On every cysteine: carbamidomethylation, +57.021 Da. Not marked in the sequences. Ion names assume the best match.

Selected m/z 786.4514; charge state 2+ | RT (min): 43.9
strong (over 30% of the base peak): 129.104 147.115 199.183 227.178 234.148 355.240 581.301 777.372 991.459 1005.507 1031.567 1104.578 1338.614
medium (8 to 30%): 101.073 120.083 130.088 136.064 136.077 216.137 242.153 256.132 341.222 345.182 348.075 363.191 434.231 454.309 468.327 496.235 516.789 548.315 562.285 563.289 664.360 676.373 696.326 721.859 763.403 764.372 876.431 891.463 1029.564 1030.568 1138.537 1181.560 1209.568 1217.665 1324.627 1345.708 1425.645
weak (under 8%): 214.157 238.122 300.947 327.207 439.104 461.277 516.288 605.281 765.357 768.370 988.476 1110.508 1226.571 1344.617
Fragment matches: y1 (147.115); y2 (234.148); y4 (461.277); y5 (548.315); y6 (676.373); y7 (763.403); y8 (891.463); y9 (1005.507); y10 (1104.578); y11 (1217.665); b2 (227.178); b3 (355.240); b4 (468.327); y1-H2O (129.104); y1-NH3 (130.088); y2-H2O (216.137); y9-NH3 (988.476); y12-H2O²⁺ (664.360); a2 (199.183); int(LQ-CO) (214.157); int(LQ) (242.153); int(LVN) (327.207); int(QLV) (341.222); int(LQLV) (454.309); immonium Q (101.073)
Top candidate: ILQLVNQSQSNLSK 0.99
Modified residues: none | Monoisotopic mass: 1570.8679 Da | Explained intensity: 52% | Bond coverage: 11 of 13 | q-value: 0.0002 | Protein: Heavy metal translocating P-type ATPase (RAK27_07840, A0AAW9JYJ9) | Organism: Carnobacterium maltaromaticum | Precursor neutral mass: 1570.888 Da | Stretches of unproven order: N11-L12
Likely also present: ERNETFVDFAESK (2+), giving y3 (363.191); y4 (434.231); y5 (581.301); y6 (696.326); b7 (876.431); b8 (991.459); b9 (1138.537); b10 (1209.568); b11 (1338.614); b12 (1425.645)

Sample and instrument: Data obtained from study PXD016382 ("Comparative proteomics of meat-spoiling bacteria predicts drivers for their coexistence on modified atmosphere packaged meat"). The sample: material: bacterial cells; medium: meat simulation medium; time: exponential growth phase. The enzyme used for digestion was trypsin. Mass spectrometer: Q Exactive HF-X. Fragmentation method: HCD.